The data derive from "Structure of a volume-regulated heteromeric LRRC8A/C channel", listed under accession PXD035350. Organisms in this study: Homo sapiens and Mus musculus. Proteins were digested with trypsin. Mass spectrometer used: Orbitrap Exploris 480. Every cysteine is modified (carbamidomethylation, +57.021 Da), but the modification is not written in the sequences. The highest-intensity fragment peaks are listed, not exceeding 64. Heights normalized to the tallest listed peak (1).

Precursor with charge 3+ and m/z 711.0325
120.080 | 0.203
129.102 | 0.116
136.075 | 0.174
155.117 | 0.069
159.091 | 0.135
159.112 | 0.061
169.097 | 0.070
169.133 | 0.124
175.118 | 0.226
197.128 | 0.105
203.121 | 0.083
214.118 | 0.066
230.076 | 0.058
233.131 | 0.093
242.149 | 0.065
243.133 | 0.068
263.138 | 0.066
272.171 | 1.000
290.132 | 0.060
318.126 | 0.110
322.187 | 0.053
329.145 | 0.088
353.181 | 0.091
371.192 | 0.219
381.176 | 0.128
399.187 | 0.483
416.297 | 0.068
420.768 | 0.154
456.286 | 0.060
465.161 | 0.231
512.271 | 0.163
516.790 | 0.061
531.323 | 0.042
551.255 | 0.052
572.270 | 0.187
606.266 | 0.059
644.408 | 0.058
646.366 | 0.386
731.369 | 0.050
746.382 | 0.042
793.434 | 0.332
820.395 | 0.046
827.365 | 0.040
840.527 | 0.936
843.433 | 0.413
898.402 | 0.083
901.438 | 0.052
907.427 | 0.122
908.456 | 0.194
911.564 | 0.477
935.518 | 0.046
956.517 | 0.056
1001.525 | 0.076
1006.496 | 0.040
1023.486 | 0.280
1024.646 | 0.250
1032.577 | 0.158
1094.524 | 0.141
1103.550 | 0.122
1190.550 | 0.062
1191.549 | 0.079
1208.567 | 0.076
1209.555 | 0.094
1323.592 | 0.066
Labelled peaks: 175.118 y1 +R; 606.266 y5; 820.395 y7 +TL; 907.427 y8 +S; 1006.496 y9 +V; 1103.550 y10 +P; 731.369 b6; 120.080 immonium F
Interpretation: LVQDQFPVTPVSTLCAEAR
Confidence in the match: fairly confident, 90%
Modifications: only the fixed ones
Elemental formula: C93H151N25O30S
Theoretical neutral mass: 2130.0779 Da
Precursor error: -1.1 ppm
Explained intensity: 9%
Bonds covered: 7 of 18
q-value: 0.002
Neutral mass: 2130.076 Da
Stretches of unproven order: L1-F6, P7-T9, T13-L14, C15-A18